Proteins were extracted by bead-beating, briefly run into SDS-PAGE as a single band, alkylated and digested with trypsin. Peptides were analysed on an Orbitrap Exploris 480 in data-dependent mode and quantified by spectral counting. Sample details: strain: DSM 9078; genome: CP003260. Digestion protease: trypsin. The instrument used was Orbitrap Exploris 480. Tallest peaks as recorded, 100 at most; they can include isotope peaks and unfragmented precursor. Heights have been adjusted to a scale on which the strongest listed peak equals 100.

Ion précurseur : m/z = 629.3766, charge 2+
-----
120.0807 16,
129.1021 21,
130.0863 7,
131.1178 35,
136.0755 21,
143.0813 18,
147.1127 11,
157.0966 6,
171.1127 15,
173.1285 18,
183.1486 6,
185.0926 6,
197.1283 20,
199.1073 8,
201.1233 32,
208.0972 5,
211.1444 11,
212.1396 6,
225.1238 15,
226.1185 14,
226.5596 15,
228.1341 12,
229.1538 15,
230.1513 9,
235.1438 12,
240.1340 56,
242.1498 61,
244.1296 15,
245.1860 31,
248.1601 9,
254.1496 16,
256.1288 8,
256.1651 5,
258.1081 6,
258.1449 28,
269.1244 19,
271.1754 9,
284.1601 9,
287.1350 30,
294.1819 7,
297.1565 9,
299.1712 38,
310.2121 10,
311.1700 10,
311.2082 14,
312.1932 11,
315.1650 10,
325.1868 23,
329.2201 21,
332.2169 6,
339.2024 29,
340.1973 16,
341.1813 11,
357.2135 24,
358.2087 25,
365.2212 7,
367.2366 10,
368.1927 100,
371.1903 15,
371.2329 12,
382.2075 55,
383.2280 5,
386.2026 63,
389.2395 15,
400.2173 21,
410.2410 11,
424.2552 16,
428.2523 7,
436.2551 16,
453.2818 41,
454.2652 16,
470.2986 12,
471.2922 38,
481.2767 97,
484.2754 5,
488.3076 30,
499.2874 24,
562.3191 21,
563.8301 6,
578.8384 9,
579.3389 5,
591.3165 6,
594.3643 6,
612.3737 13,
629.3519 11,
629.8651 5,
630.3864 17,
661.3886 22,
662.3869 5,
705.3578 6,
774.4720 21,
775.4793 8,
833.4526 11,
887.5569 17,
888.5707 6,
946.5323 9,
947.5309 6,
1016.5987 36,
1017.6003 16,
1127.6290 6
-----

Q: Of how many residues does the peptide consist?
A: 11 residues in total.

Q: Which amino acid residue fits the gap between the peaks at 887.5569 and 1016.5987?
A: Subtraction gives 129.0418, which matches the residue mass of glutamate (E) (129.0426).

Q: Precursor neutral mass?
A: By the relation M = (m/z − 1.00728) × 2, M is 1256.739 Da.

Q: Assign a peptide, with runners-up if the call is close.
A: LQELLVSNITK (99%)

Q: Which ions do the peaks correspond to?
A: 129.1021 (y1-H2O), 130.0863 (y1-NH3), 147.1127 (y1), 225.1238 (b2-NH3), 230.1513 (y2-H2O), 242.1498 (b2), 248.1601 (y2), 371.1903 (b3), 484.2754 (b4), 562.3191 (y5), 563.8301 (y10-H2O^2), 661.3886 (y6), 662.3869 (y6 13C), 774.4720 (y7), 775.4793 (y7 13C), 887.5569 (y8), 1016.5987 (y9), 1017.6003 (y9 13C), 1127.6290 (y10-NH3)